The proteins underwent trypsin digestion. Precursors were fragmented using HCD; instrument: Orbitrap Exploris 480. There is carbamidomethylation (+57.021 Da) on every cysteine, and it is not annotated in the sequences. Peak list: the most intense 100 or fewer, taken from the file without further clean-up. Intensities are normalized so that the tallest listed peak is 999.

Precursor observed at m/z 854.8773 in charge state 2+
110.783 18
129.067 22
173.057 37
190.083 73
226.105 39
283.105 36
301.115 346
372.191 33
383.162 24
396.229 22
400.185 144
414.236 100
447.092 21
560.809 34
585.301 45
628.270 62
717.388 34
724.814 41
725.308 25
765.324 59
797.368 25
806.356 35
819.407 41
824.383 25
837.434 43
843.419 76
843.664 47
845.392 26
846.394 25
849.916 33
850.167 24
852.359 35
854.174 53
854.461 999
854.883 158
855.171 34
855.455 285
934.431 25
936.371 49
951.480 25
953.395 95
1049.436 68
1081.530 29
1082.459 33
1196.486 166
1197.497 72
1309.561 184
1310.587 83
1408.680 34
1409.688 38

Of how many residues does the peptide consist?
15 residues long.

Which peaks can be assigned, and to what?
628.27 y5; 765.32 y6; 852.36 y7; 953.40 y8; 1082.46 y9; 1196.49 y10; 1309.56 y11; 797.37 y14^2+; 173.06 b2; 301.12 b3; 400.19 b4; 724.81 b13^2+; 283.11 b3-18; 383.16 b4-17; 372.19 a4; 854.88 precursor^2+; 1197.50 y10 13C

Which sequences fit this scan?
{"DGQVINETSHHDDLE": "99%"}

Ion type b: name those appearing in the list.
b2, b3, b4 and b13.